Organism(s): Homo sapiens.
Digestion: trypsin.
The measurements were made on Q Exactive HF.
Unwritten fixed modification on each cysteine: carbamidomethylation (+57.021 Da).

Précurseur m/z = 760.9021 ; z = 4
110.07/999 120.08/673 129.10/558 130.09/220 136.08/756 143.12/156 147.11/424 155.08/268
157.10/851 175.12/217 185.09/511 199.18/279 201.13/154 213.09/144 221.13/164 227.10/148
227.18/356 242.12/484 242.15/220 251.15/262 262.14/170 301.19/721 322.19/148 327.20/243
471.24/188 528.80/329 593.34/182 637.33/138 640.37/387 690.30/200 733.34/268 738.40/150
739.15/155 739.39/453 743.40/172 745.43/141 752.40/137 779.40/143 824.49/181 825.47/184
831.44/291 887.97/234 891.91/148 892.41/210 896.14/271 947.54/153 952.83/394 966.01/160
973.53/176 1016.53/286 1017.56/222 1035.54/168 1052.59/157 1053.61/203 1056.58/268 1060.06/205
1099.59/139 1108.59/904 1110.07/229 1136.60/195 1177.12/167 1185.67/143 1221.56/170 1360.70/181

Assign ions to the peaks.
immonium H = 110.07, immonium F = 120.08, y1-H2O = 129.10, y1-NH3 = 130.09, immonium Y = 136.08, y1 = 147.11, int. PG = 155.08, a2 = 157.10, b2 = 185.09, int. TV = 201.13, b3 = 242.12, y2 = 262.14, int. FSVH = 471.24, y10++ = 637.33, y27++++ = 739.15, y20+++ = 739.39, y6 = 745.43, y14++ = 831.44, y15++ = 887.97, y24+++ = 896.14, y26+++ = 952.83, y17++ = 966.01, y8 = 973.53, y18++ = 1016.53, y19++ = 1060.06, y20-H2O++ = 1099.59, y20++ = 1108.59, y9 = 1136.60, y21++ = 1177.12, y11 = 1360.70

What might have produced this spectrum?
SPGLFSVHPSTGVITTVSHYLDREVVDK (99%)